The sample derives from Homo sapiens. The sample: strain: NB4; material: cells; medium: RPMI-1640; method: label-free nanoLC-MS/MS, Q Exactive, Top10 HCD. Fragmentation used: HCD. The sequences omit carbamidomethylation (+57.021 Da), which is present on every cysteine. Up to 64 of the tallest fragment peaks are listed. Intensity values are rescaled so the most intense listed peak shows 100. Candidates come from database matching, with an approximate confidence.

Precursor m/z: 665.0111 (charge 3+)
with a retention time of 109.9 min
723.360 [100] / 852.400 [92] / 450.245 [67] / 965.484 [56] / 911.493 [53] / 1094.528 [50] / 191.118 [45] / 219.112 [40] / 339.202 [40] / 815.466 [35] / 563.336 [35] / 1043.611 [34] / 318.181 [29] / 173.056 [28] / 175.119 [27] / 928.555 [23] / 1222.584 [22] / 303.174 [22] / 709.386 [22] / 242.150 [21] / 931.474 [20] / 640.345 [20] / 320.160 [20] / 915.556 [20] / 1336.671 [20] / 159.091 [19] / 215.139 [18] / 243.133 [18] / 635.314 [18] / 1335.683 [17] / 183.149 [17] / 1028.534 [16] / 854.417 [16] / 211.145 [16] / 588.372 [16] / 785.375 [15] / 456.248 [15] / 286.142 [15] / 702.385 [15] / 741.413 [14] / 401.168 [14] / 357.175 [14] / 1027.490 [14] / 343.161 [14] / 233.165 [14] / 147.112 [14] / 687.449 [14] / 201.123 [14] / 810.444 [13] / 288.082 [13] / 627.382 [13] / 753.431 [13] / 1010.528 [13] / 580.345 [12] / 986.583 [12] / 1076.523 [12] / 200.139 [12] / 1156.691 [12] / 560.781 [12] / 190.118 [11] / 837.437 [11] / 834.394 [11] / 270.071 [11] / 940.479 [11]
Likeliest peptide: AFTPLQLQELECIFQR
Confidence in the match: near certain
Modified residues: only the fixed ones
Calculated mass: 1992.0139 Da
Matched intensity: 54%
Backbone bonds with an ion: 10 of 15
From protein: Rhox homeobox family member 2B (RHOXF2B, P0C7M4)
Protein positions: 140-155
Protein's organism: Homo sapiens
Observed mass: 1992.011 Da
Stretches of unproven order: A1-F2, P4-L7, C12-I13
Peak assignments: 175.119 = y1 | 183.149 = internal PL-CO | 191.118 = a2 | 211.145 = internal PL | 215.139 = internal EL-CO | 219.112 = b2 | 242.150 = internal LQ | 243.133 = internal EL | 303.174 = y2 | 320.160 = b3 | 339.202 = internal PLQ | 450.245 = y3 | 580.345 = internal PLQLQ | 640.345 = b6-H2O | 709.386 = internal PLQLQE | 723.360 = y5 | 753.431 = b7-H2O | 834.394 = y6-H2O | 837.437 = y13²⁺ | 852.400 = y6 | 965.484 = y7 | 1010.528 = b9-H2O | 1028.534 = b9 | 1076.523 = y8-H2O | 1094.528 = y8 | 1222.584 = y9